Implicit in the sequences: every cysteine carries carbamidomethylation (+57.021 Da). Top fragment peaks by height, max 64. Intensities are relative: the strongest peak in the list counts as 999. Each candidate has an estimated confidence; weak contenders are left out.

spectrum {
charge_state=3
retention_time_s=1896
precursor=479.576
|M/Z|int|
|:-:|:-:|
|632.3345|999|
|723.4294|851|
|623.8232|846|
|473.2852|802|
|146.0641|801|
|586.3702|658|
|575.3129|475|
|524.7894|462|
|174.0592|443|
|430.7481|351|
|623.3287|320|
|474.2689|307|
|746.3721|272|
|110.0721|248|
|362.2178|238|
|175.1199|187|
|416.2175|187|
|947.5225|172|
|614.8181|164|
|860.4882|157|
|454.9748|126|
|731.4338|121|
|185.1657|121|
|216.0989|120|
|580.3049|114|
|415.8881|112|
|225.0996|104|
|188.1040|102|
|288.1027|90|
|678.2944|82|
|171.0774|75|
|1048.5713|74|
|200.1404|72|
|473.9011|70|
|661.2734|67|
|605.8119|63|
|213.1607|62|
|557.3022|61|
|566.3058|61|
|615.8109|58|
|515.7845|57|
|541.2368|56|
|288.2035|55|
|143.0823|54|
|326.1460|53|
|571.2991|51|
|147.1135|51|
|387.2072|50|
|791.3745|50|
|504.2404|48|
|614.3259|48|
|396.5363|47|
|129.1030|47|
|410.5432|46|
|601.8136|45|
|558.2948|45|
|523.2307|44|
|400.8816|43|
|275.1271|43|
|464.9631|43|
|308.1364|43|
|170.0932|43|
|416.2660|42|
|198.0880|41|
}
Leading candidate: (ac)-MNTTSHHIGQLR (confidence 0.99)
Modified residues: acetylation on the N-terminus | Calculated mass: 1435.6990 Da | Share of listed intensity explained: 78% | Cleavages seen: 11 of 11 | Protein: Cadherin-19 (CDH19, Q9H159) | Residues: 56-67 | Taxon: Homo sapiens | Precursor neutral mass: 1435.706 Da
Annotated peaks: 175.1199 y1, 288.2035 y2, 416.2660 y3, 473.2852 y4, 586.3702 y5, 723.4294 y6, 362.2178 y6++, 860.4882 y7, 430.7481 y7++, 947.5225 y8, 474.2689 y8++, 1048.5713 y9, 524.7894 y9++, 575.3129 y10++, 632.3345 y11++, 174.0592 b1, 288.1027 b2, 515.7845 y9-H2O++, 566.3058 y10-H2O++, 623.3287 y11-H2O++, 623.8232 y11-NH3++, 146.0641 a1, 473.9011 p-NH3+++, 188.1040 internal NT-CO, 198.0880 internal NT-H2O, 216.0989 internal NT, 225.0996 internal SH, 275.1271 internal HH, 308.1364 internal TSH-H2O, 326.1460 internal TSH, 110.0721 immonium H

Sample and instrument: Sample from Homo sapiens. The fragmentation method was HCD.